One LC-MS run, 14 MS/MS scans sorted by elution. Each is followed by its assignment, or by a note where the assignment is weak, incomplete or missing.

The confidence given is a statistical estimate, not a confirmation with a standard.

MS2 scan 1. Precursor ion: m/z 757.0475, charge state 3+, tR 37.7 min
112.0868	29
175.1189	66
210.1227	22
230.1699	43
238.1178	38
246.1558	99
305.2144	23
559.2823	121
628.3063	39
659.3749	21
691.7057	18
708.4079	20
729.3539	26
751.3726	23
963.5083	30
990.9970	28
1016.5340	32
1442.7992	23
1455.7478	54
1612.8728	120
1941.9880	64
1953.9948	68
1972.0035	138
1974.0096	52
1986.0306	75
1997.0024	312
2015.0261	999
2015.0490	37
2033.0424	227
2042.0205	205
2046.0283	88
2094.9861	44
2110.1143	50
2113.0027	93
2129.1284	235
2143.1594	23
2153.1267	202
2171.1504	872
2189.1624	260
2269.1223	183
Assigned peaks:
m/z 2269.1223: p
m/z 559.2823: y5
m/z 1612.8728: b8-H3PO4
m/z 246.1558: y2
m/z 175.1189: y1
m/z 628.3063: b2
m/z 963.5083: b11-H3PO4^2+
m/z 112.0868: immonium R-NH3
m/z 729.3539: b3
m/z 751.3726: p-NH3^3+
m/z 305.2144: whole tag
m/z 1442.7992: y10-H3PO4
Candidate: [TMTpro]-C[Carbamidomethyl]YTPERK[TMTpro]S[Phospho]PSEAR
Match confidence: highly likely

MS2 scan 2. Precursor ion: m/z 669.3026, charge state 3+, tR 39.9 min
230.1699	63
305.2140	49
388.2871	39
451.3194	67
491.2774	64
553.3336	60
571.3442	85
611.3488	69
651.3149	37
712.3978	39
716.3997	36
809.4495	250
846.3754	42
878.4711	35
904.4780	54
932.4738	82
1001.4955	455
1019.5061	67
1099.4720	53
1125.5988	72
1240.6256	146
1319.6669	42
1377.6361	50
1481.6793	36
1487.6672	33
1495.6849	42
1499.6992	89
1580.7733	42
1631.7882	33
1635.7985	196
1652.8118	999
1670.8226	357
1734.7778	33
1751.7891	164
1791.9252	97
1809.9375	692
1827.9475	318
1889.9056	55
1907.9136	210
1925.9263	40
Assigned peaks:
m/z 809.4495: y4
m/z 932.4738: b6-H3PO4
m/z 611.3488: y2
m/z 451.3194: y1
m/z 491.2774: b2
m/z 1099.4720: b7-H3PO4
m/z 305.2140: whole tag
m/z 712.3978: y3
m/z 716.3997: b4-H3PO4
m/z 878.4711: y5-H3PO4
Candidate: [TMTpro]-ADS[Phospho]RSES[Phospho]PTC[Carbamidomethyl]K[TMTpro]
Match confidence: about even
Alternatives: [TMTpro]-ADSRS[Phospho]ES[Phospho]PTC[Carbamidomethyl]K[TMTpro], less likely

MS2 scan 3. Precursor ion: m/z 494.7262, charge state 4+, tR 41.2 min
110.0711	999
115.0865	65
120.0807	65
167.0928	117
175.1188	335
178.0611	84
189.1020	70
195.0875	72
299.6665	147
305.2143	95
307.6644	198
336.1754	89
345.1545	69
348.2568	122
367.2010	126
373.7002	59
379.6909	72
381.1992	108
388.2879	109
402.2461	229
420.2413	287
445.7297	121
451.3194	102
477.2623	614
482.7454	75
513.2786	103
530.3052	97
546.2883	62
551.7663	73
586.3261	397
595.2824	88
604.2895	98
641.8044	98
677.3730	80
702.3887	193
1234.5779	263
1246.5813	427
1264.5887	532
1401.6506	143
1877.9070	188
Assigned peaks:
m/z 110.0711: immonium H
m/z 477.2623: b2
m/z 1264.5887: y11-H3PO4
m/z 586.3261: a3
m/z 175.1188: y1
m/z 420.2413: b1
m/z 307.6644: b3^2+
m/z 702.3887: y5
m/z 1401.6506: y12-H3PO4
m/z 167.0928: internal GH-CO
m/z 604.2895: y10-H3PO4^2+
m/z 305.2143: whole tag
m/z 336.1754: b4^2+
m/z 482.7454: y7^2+
m/z 195.0875: internal GH
m/z 379.6909: b5^2+
m/z 120.0807: immonium F
m/z 546.2883: y4
Candidate: [TMTpro]-DGHGSSS[Phospho]FDRELER
Match confidence: about even
Alternatives: [TMTpro]-DGHGSS[Phospho]SFDRELER, about even; [TMTpro]-DGHGS[Phospho]SSFDRELER, less likely

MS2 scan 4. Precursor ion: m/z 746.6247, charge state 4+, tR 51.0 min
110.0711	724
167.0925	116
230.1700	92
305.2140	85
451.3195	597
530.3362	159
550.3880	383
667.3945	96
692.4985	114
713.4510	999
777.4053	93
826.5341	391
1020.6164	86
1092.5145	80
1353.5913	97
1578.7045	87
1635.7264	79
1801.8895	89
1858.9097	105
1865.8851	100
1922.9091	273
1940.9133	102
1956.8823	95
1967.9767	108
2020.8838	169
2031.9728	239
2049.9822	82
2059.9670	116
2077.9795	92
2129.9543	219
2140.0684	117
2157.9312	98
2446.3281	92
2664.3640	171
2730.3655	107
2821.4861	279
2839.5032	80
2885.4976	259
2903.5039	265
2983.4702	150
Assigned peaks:
m/z 713.4510: y3
m/z 110.0711: immonium H
m/z 451.3195: y1
m/z 826.5341: y4
m/z 550.3880: y2
m/z 1922.9091: b15-H3PO4
m/z 2129.9543: a16
m/z 2020.8838: b15
m/z 2983.4702: p
m/z 2059.9670: b16-H3PO4
m/z 1865.8851: b14-H3PO4
m/z 2157.9312: b16
m/z 1956.8823: b15-CH4SO
m/z 1578.7045: b10
m/z 1020.6164: y6
m/z 305.2140: whole tag
m/z 1635.7264: b11
Candidate: [TMTpro]-QS[Phospho]PTHEM[Oxidation]NPRGAQEGHIYVK[TMTpro]
Match confidence: more likely than not
Alternatives: [TMTpro]-QSPT[Phospho]HEM[Oxidation]NPRGAQEGHIYVK[TMTpro], less likely

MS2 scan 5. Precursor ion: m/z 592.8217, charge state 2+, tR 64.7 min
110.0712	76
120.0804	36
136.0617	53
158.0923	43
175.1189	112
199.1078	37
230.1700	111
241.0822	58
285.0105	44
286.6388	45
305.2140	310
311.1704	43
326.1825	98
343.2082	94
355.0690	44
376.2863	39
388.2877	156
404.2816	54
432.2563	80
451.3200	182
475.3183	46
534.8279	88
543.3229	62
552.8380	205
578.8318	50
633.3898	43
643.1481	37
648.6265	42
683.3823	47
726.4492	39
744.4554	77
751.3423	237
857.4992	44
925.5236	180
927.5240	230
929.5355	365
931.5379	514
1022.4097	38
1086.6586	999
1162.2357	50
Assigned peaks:
m/z 305.2140: whole tag
m/z 175.1189: y1
m/z 326.1825: y3-NH3
m/z 343.2082: y3
m/z 744.4554: b5-H3PO4
m/z 543.3229: y5
m/z 404.2816: b1
m/z 683.3823: y7-H3PO4
m/z 475.3183: b2
m/z 158.0923: y1-NH3
m/z 376.2863: a1
Candidate: [TMTpro]-VAS[Phospho]LSPAR
Match confidence: more likely than not
Alternatives: [TMTpro]-VASLS[Phospho]PAR, less likely

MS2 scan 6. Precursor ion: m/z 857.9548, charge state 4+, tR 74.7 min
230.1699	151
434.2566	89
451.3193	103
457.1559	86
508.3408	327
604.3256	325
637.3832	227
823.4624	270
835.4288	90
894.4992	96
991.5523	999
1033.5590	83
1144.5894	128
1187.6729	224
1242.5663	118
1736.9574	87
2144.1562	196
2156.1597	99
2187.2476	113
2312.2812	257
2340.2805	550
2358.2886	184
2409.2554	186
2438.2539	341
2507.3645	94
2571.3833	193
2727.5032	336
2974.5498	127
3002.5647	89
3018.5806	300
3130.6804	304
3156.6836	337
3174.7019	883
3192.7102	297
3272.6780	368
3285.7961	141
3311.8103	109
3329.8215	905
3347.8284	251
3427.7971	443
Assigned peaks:
m/z 991.5523: y6
m/z 2340.2805: b17-H3PO4
m/z 2438.2539: b17
m/z 2727.5032: y20
m/z 508.3408: y2
m/z 604.3256: b3-H3PO4
m/z 823.4624: y4
m/z 637.3832: y3
m/z 1187.6729: y8
m/z 2144.1562: b15-H3PO4
m/z 1144.5894: b8-H3PO4
m/z 1242.5663: b8
m/z 2187.2476: y15
m/z 451.3193: y1
m/z 894.4992: y5
m/z 434.2566: b1
Candidate: [TMTpro]-ETS[Phospho]PTRGEPVGGQK[TMTpro]EPVPAWEGK[TMTpro]
Match confidence: more likely than not
Alternatives: [TMTpro]-ET[Phospho]SPTRGEPVGGQK[TMTpro]EPVPAWEGK[TMTpro], less likely

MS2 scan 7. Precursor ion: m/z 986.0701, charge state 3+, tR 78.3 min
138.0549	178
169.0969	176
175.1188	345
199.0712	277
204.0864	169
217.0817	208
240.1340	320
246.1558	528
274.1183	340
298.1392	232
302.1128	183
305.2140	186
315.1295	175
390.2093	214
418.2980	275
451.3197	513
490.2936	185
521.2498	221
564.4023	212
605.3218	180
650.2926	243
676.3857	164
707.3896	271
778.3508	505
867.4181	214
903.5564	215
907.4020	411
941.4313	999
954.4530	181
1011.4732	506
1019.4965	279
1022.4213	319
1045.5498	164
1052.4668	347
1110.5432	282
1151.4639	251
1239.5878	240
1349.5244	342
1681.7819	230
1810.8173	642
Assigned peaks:
m/z 778.3508: y7
m/z 907.4020: y8
m/z 175.1188: y1
m/z 1349.5244: y12-H2O
m/z 1022.4213: y9
m/z 418.2980: b1
m/z 1151.4639: y10
m/z 650.2926: y5
m/z 521.2498: y4
m/z 390.2093: y3
m/z 305.2140: whole tag
Candidate: [TMTpro]-LS[Phospho]SNC[Carbamidomethyl]SGVEGDVTDEDEGAEMSQR
Match confidence: less likely
Alternatives: [TMTpro]-LSS[Phospho]NC[Carbamidomethyl]SGVEGDVTDEDEGAEMSQR, less likely; [TMTpro]-LSSNC[Carbamidomethyl]S[Phospho]GVEGDVTDEDEGAEMSQR, less likely; [TMTpro]-LSSNC[Carbamidomethyl]SGVEGDVT[Phospho]DEDEGAEMSQR, less likely

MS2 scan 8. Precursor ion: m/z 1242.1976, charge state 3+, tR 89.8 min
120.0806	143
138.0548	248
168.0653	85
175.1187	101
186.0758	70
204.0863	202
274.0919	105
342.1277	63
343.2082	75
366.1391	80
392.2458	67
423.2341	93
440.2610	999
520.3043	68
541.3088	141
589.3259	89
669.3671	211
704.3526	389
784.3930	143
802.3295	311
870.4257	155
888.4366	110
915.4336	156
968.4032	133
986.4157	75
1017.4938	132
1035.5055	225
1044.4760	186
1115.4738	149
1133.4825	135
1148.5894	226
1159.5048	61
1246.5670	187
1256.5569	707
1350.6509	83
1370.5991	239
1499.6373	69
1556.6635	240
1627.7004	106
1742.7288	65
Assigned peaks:
m/z 440.2610: y4
m/z 1256.5569: y11
m/z 704.3526: b4-H3PO4
m/z 802.3295: b4
m/z 1556.6635: y14
m/z 1370.5991: y12
m/z 1148.5894: b8-H3PO4
m/z 1035.5055: b7-H3PO4
m/z 669.3671: y6
m/z 1246.5670: b8
m/z 1044.4760: y9
m/z 915.4336: y8
m/z 1115.4738: b7-H2O
m/z 784.3930: y7
m/z 120.0806: immonium F
m/z 541.3088: y5
m/z 1133.4825: b7
m/z 968.4032: b6-H2O
m/z 888.4366: b6-H3PO4
m/z 1627.7004: y15
m/z 175.1187: y1
m/z 423.2341: y4-NH3
m/z 589.3259: b3-H3PO4
m/z 1350.6509: b10-H3PO4
m/z 986.4157: b6
m/z 343.2082: y3
m/z 1499.6373: y13
m/z 520.3043: b2
m/z 392.2458: b1
m/z 1742.7288: y16
m/z 342.1277: internal PDE
m/z 1159.5048: y10
Candidate: [TMTpro]-SQS[Phospho]DPSFLSDSSATSTDAGENPDEMDQTPPAR
Match confidence: almost certain

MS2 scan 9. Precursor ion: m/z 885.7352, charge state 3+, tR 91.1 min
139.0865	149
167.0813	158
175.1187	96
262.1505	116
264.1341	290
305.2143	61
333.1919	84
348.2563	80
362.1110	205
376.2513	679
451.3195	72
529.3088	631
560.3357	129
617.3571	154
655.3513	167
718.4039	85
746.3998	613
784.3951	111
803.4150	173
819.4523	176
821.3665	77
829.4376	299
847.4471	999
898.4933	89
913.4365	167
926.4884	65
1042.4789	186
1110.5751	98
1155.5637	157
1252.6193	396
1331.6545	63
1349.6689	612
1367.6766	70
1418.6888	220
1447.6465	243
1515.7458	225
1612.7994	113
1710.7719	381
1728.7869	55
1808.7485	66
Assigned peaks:
m/z 847.4471: b6
m/z 376.2513: b1
m/z 529.3088: y5
m/z 746.3998: b5
m/z 1349.6689: y13-H3PO4
m/z 1252.6193: y12-H3PO4
m/z 1710.7719: y16-H3PO4
m/z 829.4376: b6-H2O
m/z 1447.6465: y13
m/z 1515.7458: b12
m/z 362.1110: internal PPS[Phospho]
m/z 1042.4789: y10-H3PO4
m/z 819.4523: a6
m/z 655.3513: y7-H3PO4
m/z 913.4365: y9-H3PO4
m/z 1155.5637: y11-H3PO4
m/z 617.3571: b4
m/z 560.3357: b3
m/z 262.1505: y2
m/z 784.3951: y8-H3PO4
m/z 1110.5751: b9-H3PO4
m/z 175.1187: y1
m/z 718.4039: a5
m/z 348.2563: a1
m/z 1808.7485: y16
m/z 926.4884: b7-H2O
m/z 305.2143: whole tag
Candidate: [TMTpro]-APSGETPPS[Phospho]PPLEEEGS[Phospho]PGLSR
Match confidence: almost certain

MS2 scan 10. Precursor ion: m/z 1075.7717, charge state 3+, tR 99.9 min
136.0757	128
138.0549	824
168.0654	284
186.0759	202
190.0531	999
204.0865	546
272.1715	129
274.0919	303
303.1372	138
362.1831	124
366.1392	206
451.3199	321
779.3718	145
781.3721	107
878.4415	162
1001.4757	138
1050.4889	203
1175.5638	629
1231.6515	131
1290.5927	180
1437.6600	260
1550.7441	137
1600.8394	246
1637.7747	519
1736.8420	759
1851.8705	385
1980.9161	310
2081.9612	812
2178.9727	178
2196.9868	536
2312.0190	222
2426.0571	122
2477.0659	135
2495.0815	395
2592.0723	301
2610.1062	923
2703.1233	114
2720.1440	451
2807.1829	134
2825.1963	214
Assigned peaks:
m/z 190.0531: b1
m/z 2610.1062: y23-H3PO4
m/z 2081.9612: y18
m/z 1736.8420: y15
m/z 1175.5638: y10
m/z 2196.9868: y19
m/z 1637.7747: y14
m/z 2495.0815: y22-H3PO4
m/z 1851.8705: y16
m/z 1980.9161: y17
m/z 1437.6600: y12
m/z 2312.0190: y20
m/z 2825.1963: y25-H3PO4
m/z 1290.5927: y11
m/z 2178.9727: y19-H2O
m/z 303.1372: b2
m/z 1550.7441: y13
m/z 272.1715: y2
m/z 2426.0571: y21
Candidate: [Acetyl]-M[Oxidation]LSQDS[Phospho]NDDTEDVSLFDAEEETTSRPR
Match confidence: about even
Alternatives: [Acetyl]-M[Oxidation]LS[Phospho]QDSNDDTEDVSLFDAEEETTSRPR, less likely

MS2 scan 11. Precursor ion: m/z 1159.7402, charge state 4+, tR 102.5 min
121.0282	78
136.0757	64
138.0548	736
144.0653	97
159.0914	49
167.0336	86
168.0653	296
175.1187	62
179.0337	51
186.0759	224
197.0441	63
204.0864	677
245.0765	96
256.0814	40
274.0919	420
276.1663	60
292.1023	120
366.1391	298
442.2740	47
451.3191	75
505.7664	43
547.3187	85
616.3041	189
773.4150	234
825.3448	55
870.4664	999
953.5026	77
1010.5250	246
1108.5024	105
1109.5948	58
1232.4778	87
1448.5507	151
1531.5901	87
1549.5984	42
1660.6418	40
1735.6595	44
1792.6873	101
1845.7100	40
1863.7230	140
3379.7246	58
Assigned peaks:
m/z 870.4664: y8
m/z 1010.5250: y10-H3PO4
m/z 773.4150: y7
m/z 1448.5507: b9
m/z 1863.7230: b14
m/z 1108.5024: y10
m/z 1792.6873: b13
m/z 245.0765: internal ED
m/z 1531.5901: b10-H2O
m/z 1232.4778: b7
m/z 547.3187: y5
m/z 953.5026: y9-H3PO4
m/z 136.0757: immonium Y
m/z 175.1187: y1
m/z 276.1663: y2
m/z 1109.5948: y11-H3PO4
m/z 442.2740: b1
m/z 1735.6595: b12
m/z 505.7664: y10-H3PO4^2+
m/z 1549.5984: b10
m/z 1845.7100: b14-H2O
m/z 1660.6418: b11-H2O
Candidate: [TMTpro]-HTSDY[Phospho]EDTDTEGGAYTDQELDETLNDEVGT[Phospho]PPESAITR
Match confidence: highly likely

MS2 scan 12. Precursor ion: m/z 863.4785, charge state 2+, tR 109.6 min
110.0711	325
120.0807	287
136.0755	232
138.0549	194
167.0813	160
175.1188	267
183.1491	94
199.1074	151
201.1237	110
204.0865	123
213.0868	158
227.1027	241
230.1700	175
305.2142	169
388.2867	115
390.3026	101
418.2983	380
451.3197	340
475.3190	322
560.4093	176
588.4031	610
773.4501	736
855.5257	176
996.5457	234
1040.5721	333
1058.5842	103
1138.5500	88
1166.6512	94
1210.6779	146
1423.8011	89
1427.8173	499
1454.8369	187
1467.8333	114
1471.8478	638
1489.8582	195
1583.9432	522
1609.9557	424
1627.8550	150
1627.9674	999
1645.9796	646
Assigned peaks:
m/z 773.4501: y7
m/z 588.4031: b3
m/z 418.2983: b1
m/z 1040.5721: y10-H3PO4
m/z 475.3190: b2
m/z 175.1188: y1
m/z 560.4093: a3
m/z 855.5257: b6-H3PO4
m/z 305.2142: whole tag
m/z 1210.6779: y12-H3PO4
m/z 390.3026: a1
m/z 1138.5500: y10
Candidate: [TMTpro]-LGLPTS[Phospho]PLSSTLR
Match confidence: highly likely

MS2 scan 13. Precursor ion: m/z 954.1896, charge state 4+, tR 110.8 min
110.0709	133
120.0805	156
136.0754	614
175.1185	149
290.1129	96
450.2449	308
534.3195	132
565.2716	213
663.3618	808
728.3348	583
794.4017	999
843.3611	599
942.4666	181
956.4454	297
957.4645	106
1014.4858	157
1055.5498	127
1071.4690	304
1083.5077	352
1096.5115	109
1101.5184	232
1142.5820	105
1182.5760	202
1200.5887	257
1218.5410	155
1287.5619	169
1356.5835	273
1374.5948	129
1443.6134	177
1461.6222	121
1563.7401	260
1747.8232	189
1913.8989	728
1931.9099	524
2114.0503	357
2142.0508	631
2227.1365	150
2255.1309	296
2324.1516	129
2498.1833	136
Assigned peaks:
m/z 794.4017: b5
m/z 663.3618: b4
m/z 1913.8989: b16-H2O
m/z 2142.0508: b18
m/z 136.0754: immonium Y
m/z 843.3611: y6
m/z 728.3348: y5
m/z 1931.9099: b16
m/z 2114.0503: a18
m/z 1083.5077: b8-H2O
m/z 450.2449: y3
m/z 1071.4690: y8
m/z 956.4454: y7
m/z 2255.1309: b19
m/z 1563.7401: b12
m/z 1200.5887: b9
m/z 1101.5184: b8
m/z 565.2716: y4
m/z 1182.5760: b9-H2O
m/z 1747.8232: b14
m/z 1287.5619: y10-H3PO4
m/z 1014.4858: b7
m/z 120.0805: immonium F
m/z 1218.5410: y9
m/z 2227.1365: a19
m/z 175.1185: y1
m/z 110.0709: immonium H
m/z 534.3195: b3
m/z 1374.5948: y11-H3PO4
m/z 2324.1516: b20-H2O
m/z 1461.6222: y12-H3PO4
m/z 957.4645: b6
Candidate: [TMTpro]-SAAEMYGSVPEHPSPSPLLSSS[Phospho]FDLDYDFQR
Match confidence: highly likely
Alternatives: [TMTpro]-SAAEMYGSVPEHPSPSPLLSS[Phospho]SFDLDYDFQR, less likely

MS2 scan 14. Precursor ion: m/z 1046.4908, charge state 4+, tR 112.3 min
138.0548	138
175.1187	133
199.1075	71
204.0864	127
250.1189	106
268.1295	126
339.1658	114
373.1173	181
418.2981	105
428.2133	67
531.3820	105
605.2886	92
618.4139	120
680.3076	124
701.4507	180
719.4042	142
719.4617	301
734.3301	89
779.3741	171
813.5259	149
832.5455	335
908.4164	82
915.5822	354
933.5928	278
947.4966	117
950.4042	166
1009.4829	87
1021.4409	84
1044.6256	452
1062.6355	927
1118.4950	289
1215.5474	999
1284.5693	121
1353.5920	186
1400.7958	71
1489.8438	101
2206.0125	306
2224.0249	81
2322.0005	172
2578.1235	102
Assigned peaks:
m/z 1215.5474: y11
m/z 1062.6355: b7
m/z 1044.6256: b7-H2O
m/z 915.5822: b6-H2O
m/z 832.5455: b5
m/z 719.4617: b4
m/z 1118.4950: y10
m/z 933.5928: b6
m/z 373.1173: internal PC[Carbamidomethyl]D
m/z 701.4507: b4-H2O
m/z 2322.0005: y21
m/z 950.4042: y8
m/z 175.1187: y1
m/z 680.3076: internal PC[Carbamidomethyl]DPPL
m/z 1284.5693: y12-H3PO4
m/z 618.4139: b3
m/z 531.3820: b2
m/z 418.2981: b1
m/z 1489.8438: b12
m/z 605.2886: y5
m/z 734.3301: y6
m/z 1021.4409: y9
m/z 2224.0249: y21-H3PO4
m/z 199.1075: internal PT
m/z 1400.7958: b11-H2O
m/z 428.2133: internal PTSAA
Candidate: [TMTpro]-LLSTITEPTSAAPC[Carbamidomethyl]DPPLVEETSSS[Phospho]PPASEESEVDR
Match confidence: more likely than not

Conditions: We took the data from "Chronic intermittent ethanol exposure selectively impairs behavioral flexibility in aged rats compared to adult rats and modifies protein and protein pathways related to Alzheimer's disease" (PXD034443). Species: Rattus norvegicus. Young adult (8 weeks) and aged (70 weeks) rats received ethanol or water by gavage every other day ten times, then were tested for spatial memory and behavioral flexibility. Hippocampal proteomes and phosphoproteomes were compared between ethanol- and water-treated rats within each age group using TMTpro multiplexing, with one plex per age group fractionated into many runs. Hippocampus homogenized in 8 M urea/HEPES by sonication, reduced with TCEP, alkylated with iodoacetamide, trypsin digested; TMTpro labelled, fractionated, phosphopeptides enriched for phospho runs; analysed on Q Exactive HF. Peptides were produced with trypsin as the protease. Instrument = Q Exactive HF.